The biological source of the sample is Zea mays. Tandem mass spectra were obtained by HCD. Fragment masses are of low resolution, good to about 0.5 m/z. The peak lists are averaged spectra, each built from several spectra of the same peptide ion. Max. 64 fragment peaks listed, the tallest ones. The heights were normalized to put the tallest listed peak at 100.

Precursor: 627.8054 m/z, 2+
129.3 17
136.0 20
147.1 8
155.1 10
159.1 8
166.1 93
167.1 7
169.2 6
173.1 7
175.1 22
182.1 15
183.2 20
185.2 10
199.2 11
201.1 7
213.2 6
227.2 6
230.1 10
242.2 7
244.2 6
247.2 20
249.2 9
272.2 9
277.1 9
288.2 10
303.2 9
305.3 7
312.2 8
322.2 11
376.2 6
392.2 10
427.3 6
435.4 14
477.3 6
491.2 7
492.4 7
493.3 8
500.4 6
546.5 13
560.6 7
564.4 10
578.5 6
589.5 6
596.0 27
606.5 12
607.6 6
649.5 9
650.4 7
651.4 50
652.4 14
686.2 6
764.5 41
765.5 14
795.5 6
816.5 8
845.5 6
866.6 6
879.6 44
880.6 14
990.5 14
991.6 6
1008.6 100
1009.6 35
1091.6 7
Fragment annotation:
175.1 → y1 +R
322.2 → y2 +F
435.4 → y3 +I
564.4 → y4 +E
651.4 → y5 +S
764.5 → y6 +I
879.6 → y7 +D
1008.6 → y8 +E
578.5 → y9^2 +M(ox)
247.2 → b2 +VM(ox)
376.2 → b3 +E
491.2 → b4 +D
305.3 → y2-17
546.5 → y4-18
990.5 → y8-18
652.4 → y5 iso1
765.5 → y6 iso1
880.6 → y7 iso1
1009.6 → y8 iso1
Suggested sequence: VM(ox)EDISEIFR
Confidence: 99%
Also possible: nothing close
Modified residues: oxidation on M2
Order not shown by the fragments: none